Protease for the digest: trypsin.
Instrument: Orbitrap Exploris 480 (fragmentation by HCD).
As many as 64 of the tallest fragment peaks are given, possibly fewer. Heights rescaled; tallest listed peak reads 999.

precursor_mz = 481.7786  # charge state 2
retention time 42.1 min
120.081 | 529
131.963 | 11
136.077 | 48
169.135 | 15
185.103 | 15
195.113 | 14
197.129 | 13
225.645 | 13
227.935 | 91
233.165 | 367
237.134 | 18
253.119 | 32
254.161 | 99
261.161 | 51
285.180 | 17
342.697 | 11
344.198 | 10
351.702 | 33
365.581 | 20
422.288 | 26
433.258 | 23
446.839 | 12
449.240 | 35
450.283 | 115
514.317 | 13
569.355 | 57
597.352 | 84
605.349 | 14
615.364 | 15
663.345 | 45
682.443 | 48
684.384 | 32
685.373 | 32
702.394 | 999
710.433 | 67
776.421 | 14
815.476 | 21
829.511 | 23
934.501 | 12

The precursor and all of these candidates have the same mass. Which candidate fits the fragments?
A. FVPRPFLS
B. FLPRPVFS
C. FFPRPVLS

Answer: B (FLPRPVFS). b and y ions with a match: 3 for A, 9 for B and 1 for C.

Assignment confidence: very strong, 98%
Ions assigned: 702.394 y6+, 120.081 imm F, 233.165 a2+, 450.283 int. PRPV, 254.161 int. PR, 597.352 int. PRPVF, 710.433 b6+, 261.161 b2+, 682.443 a6+, 449.240 y4+, 351.702 y6++, 684.384 y6-H2O+, 253.119 y2+, 685.373 y6-NH3+, 815.476 y7+, 169.135 int. PV-CO, 605.349 y5+, 197.129 int. PV, 514.317 b4+, 342.697 y6-H2O++, 344.198 int. PVF